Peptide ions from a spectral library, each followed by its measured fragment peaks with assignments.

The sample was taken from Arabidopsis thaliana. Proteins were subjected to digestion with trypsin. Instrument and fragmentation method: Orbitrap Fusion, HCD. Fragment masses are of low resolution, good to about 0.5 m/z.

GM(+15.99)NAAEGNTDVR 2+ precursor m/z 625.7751
205.01|0.25 "b2+"
226.12|0.08
232.24|0.08
242.99|0.06
262.11|0.05
274.17|0.65 "y2+"
275.10|0.06
291.19|0.06 "a3+"
309.17|0.11
319.16|0.25 "b3+"
326.03|0.07
326.63|0.09
345.02|0.07
355.07|0.06
362.18|0.16 "a4+"
373.18|0.06 "b4-NH3+"
390.15|0.26 "b4+"
391.31|0.07 "b4+ 13C"
416.09|0.06
430.05|0.05
444.46|0.06
461.16|0.11 "b5+"
463.28|0.05
482.13|0.06
490.21|0.08 "y4+"
491.16|0.07
503.23|0.09
517.41|0.07
526.41|0.08
555.40|0.07
556.45|0.05
560.18|0.12
562.45|0.07
573.03|0.09
577.32|0.07
594.38|0.05
598.33|0.08
604.33|0.07 "y5+"
607.74|0.10
608.36|0.09
609.16|0.06
616.41|0.18
616.86|0.13 "parent-H2O++"
617.27|0.14
652.37|0.34
653.44|0.15
661.31|0.76 "y6+"
661.81|0.08
662.45|0.22
772.36|0.21 "y7-H2O+"
773.32|0.06
790.41|0.71 "y7+"
791.39|0.30 "y7+ 13C"
808.34|0.06
861.44|1.00 "y8+"
862.53|0.49 "y8+ 13C"
877.46|0.22
878.54|0.12
879.36|0.05
932.51|0.38 "y9+"
933.24|0.06
1029.36|0.08
1046.49|0.56 "y10+"
1047.38|0.28 "y10+ 13C"
Probability correct: 0.99

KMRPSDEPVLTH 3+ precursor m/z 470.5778
209.04|1.00
210.12|0.37
213.09|0.15
237.14|0.71
238.07|0.31
239.05|0.35
244.11|0.19
246.24|0.16
257.15|0.79 "y2+"
283.69|0.47
300.67|0.15 "b5++"
336.14|0.21
343.11|0.16
349.97|0.70
358.16|0.21 "b6++"
358.99|0.15
360.16|0.19
370.24|0.32 "y3+"
387.29|0.15
411.31|0.17
412.58|0.18
414.31|0.41
453.58|0.15
454.26|0.17
457.20|0.24
458.90|0.25
461.16|0.23
462.01|0.17
463.02|0.66
465.10|0.34
483.00|0.20
489.26|0.15
512.37|0.16
521.15|0.28 "b9++"
566.27|0.34 "y5+"
567.45|0.25
576.04|0.21 "y10++"
579.31|0.32
587.31|0.30
603.33|0.28
607.20|0.31
641.31|0.40 "y11++"
642.02|0.17
690.34|0.17
693.35|0.32
694.48|0.22
698.33|0.32
699.16|0.18
701.41|0.27
702.40|0.78
703.36|0.57
714.28|0.43
715.33|0.43
716.30|0.36
717.33|0.20
765.32|0.24
793.29|0.21
800.42|0.18
801.51|0.41
802.46|0.24
827.36|0.55
828.35|0.21
844.30|0.27 "b7+"
845.32|0.15 "b7+ 13C"
Probability correct: 0.99

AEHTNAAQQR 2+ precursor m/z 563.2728
201.17|0.05 "b2+"
239.11|0.11
240.05|0.05
267.13|0.09
268.24|0.06
285.72|0.07
295.10|0.07
303.15|0.07 "y2+"
320.18|0.16 "b3-H2O+"
338.07|0.36 "b3+"
422.05|0.05
424.61|0.05
431.28|0.13 "y3+"
445.67|0.06
452.96|0.09
454.53|0.78
456.90|0.05
463.34|1.00 "y8++"
490.29|0.06
497.08|0.06
502.33|0.23 "y4+"
503.65|0.09
504.57|0.05
512.19|0.08
519.22|0.13
520.36|0.07
521.70|0.07
527.63|0.05
528.11|0.13 "y9++"
535.31|0.05 "b5-H2O+"
536.71|0.10
537.33|0.12
543.20|0.12
543.82|0.10
545.55|0.07
549.16|0.07
550.18|0.06
554.53|0.46 "parent-H2O++"
573.30|0.17 "y5+"
574.40|0.06 "y5+ 13C"
579.27|0.09
583.23|0.06
606.09|0.05
616.11|0.06
644.88|0.06
661.48|0.06
670.22|0.13
679.18|0.05
687.31|0.44 "y6+"
688.40|0.13 "y6+ 13C"
693.32|0.06
751.48|0.08
754.38|0.08
763.16|0.05
788.42|0.82 "y7+"
789.22|0.44
790.33|0.18
798.30|0.09
823.44|0.08 "b8+"
908.49|0.07 "y8-NH3+"
925.32|0.23 "y8+"
925.85|0.10
926.46|0.06
963.00|0.05
Probability correct: 0.99

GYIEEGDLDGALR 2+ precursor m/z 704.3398
201.05|0.08
207.13|0.10
215.14|0.18
216.04|0.06
221.12|0.52 "b2+"
223.13|0.06
235.04|0.08
243.11|0.29
287.06|0.06
288.17|0.09 "y2+"
289.10|0.08
298.12|0.07
315.15|0.25
334.14|0.25 "b3+"
372.11|0.06
393.20|0.07
399.79|0.06 "y8-H2O++"
416.28|0.53 "y4+"
417.18|0.12 "y4+ 13C"
429.16|0.18
434.26|0.06
435.26|0.06
463.22|0.10 "b4+"
531.20|0.21 "y5+"
532.12|0.10
545.35|0.06
550.28|0.26
551.14|0.11
552.17|0.08
559.25|0.06
563.26|0.08
573.21|0.10
574.18|0.07
591.31|0.15
644.42|0.37 "y6+"
645.67|0.12
678.28|0.07
679.49|0.07
686.56|0.08
695.91|0.08
759.35|0.12 "y7+"
760.59|0.08
765.42|0.11
766.38|0.16
767.23|0.06
816.44|1.00 "y8+"
817.35|0.35 "y8+ 13C"
818.04|0.09
862.40|0.11
863.31|0.06
879.50|0.33
880.51|0.28
881.48|0.07
927.44|0.09 "y9-H2O+"
945.48|0.88 "y9+"
946.48|0.40 "y9+ 13C"
947.36|0.11
978.46|0.06
1056.58|0.21 "y10-H2O+"
1057.50|0.08
1074.48|0.98 "y10+"
1075.56|0.57 "y10+ 13C"
1187.58|0.21 "y11+"
1188.60|0.12 "y11+ 13C"
Probability correct: 0.99

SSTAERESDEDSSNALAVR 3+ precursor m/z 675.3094
202.02|0.11
202.90|0.13
258.12|0.20 "b3-H2O+"
274.08|0.17 "y2+"
345.22|0.59 "y3+"
346.33|0.22
441.44|0.13
458.35|1.00 "y4+"
459.31|0.27 "y4+ 13C"
517.14|0.15
529.38|0.98 "y5+"
530.35|0.20 "y5+ 13C"
577.37|0.21
595.32|0.11 "b11-H2O++"
599.23|0.18
604.25|0.12 "b11++"
620.67|0.10
626.38|0.12 "y6-NH3+"
629.46|0.13
638.65|0.24
643.40|0.89 "y6+"
644.17|0.30
644.64|0.21
645.58|0.24
654.19|0.13
657.67|0.23
665.67|0.14
713.30|0.16
730.46|0.84 "y7+"
731.34|0.30 "y7+ 13C"
732.13|0.23
774.78|0.15 "y14++ or b15-H2O++"
776.50|0.12
783.60|0.15
789.30|0.20
799.42|0.10 "y8-H2O+"
800.45|0.12 "y8-NH3+"
817.44|0.56 "y8+"
818.43|0.27 "y8+ 13C"
839.46|0.14 "y15++"
839.88|0.12
840.35|0.20 "b16++"
861.29|0.23
866.51|0.31
874.89|0.31 "y16++"
875.42|0.26
875.93|0.30
876.71|0.12
916.62|0.20 "b18-H2O++ or y17-H2O++"
917.29|0.44
925.39|0.84 "b18++ or y17++"
925.91|0.64
926.52|0.14
932.31|0.44
933.53|0.19
947.18|0.14
963.47|0.24 "b9+"
968.78|0.13
1033.33|0.21
1092.34|0.22
1093.38|0.14
1120.34|0.12
1207.52|0.33 "b11+"
1208.40|0.17 "b11+ 13C"
Probability correct: 0.99

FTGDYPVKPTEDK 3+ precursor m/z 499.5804
213.18|0.14
221.11|0.68 "a2+"
222.05|0.08
227.06|0.08
228.11|0.08
244.16|0.11 "y2-H2O+"
249.06|0.22 "b2+"
251.19|0.10
256.03|0.08
262.17|0.52 "y2+"
274.12|0.46
274.95|0.08
284.07|0.11
286.07|0.08
325.21|0.17
358.25|0.27
359.20|0.07
360.37|0.08
373.26|0.21
391.21|0.10 "y3+"
409.13|0.16
411.14|0.08
425.23|0.13
433.27|0.08
437.07|0.12
443.07|0.08
448.25|0.14 "y8-H2O++"
457.21|0.89 "y8++"
457.75|0.45
458.43|0.14
474.14|0.08 "y4-H2O+"
482.00|0.12
491.32|0.14
538.98|0.65 "y9++"
539.87|0.08
571.24|0.22 "y5-H2O+"
571.92|0.17
589.27|1.00 "y5+"
590.10|0.23 "y5+ 13C"
599.13|0.08
624.82|0.64 "y11++"
625.40|0.37
652.30|0.13
653.33|0.07
670.40|0.10
675.27|0.20 "y12++"
675.83|0.34
676.58|0.15
699.35|0.09 "y6-H2O+"
717.38|0.54 "y6+"
718.45|0.16 "y6+ 13C"
758.34|0.17
767.37|0.08
785.39|0.25
786.45|0.15
816.49|0.28 "y7+"
817.35|0.16 "y7+ 13C"
869.38|0.20
886.45|0.14
895.32|0.07
913.51|0.84 "y8+"
914.57|0.63 "y8+ 13C"
930.36|0.08
1076.97|0.10
Probability correct: 0.99